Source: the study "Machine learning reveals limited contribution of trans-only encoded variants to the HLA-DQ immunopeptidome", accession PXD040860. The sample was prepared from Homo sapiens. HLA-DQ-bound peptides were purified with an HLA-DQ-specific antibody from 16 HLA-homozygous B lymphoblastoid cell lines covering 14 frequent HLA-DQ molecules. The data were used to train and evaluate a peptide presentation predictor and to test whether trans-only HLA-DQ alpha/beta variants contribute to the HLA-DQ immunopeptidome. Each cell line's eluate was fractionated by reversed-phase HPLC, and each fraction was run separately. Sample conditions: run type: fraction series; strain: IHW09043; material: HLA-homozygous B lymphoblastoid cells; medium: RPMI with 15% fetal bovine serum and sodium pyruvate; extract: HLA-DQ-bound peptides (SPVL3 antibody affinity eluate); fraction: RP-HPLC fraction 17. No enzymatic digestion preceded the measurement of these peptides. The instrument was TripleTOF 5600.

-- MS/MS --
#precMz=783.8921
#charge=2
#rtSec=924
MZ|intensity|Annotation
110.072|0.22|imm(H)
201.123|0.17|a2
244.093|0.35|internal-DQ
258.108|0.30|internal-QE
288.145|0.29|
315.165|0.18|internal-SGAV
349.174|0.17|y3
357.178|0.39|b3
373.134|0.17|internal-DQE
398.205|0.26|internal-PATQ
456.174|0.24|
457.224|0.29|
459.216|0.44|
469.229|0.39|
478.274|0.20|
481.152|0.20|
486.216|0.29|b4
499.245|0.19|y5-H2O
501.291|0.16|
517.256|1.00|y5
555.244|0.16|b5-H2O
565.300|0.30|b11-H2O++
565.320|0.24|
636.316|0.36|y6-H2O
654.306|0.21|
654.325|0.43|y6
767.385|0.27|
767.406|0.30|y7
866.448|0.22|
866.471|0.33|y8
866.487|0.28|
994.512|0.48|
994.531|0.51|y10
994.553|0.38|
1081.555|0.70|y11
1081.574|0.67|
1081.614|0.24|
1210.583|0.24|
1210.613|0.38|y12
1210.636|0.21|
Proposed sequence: LDQESGAVIHPATQT (confident, 99%)
Modifications: none; Molecular formula: C66H107N19O25; Theoretical neutral mass: 1565.7686 Da; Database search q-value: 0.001; From protein: Tumor necrosis factor receptor superfamily member 19 (TNFRSF19, Q9NS68); Location: 398-412; Taxon: Homo sapiens; Neutral mass: 1565.770 Da